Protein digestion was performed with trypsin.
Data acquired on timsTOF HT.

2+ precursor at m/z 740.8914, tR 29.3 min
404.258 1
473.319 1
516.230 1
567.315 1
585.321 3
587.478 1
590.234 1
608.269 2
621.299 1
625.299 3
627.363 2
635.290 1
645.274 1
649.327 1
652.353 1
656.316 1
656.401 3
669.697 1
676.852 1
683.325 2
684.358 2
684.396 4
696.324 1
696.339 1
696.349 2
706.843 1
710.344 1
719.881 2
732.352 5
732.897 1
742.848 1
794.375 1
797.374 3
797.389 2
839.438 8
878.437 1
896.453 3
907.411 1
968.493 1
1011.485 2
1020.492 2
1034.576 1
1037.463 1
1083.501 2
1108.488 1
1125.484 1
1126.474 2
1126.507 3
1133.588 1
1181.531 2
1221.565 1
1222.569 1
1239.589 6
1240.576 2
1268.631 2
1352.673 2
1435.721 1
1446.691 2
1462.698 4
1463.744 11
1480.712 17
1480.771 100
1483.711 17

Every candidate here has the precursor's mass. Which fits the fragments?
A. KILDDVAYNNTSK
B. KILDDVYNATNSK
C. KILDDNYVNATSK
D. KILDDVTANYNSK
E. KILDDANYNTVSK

It is D, KILDDVTANYNSK.

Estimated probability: 0.99
Peak identities:
  567.315 b5-H2O
  585.321 b5
  608.269 y5-NH3
  625.299 y5
  656.401 a6
  676.852 y12++
  684.396 b6
  696.324 y6
  797.374 y7
  878.437 y8-H2O
  896.453 y8
  1011.485 y9
  1108.488 y10-H2O
  1126.507 y10
  1133.588 b10
  1221.565 y11-H2O
  1222.569 y11-NH3
  1239.589 y11
  1352.673 y12
  1480.771 prec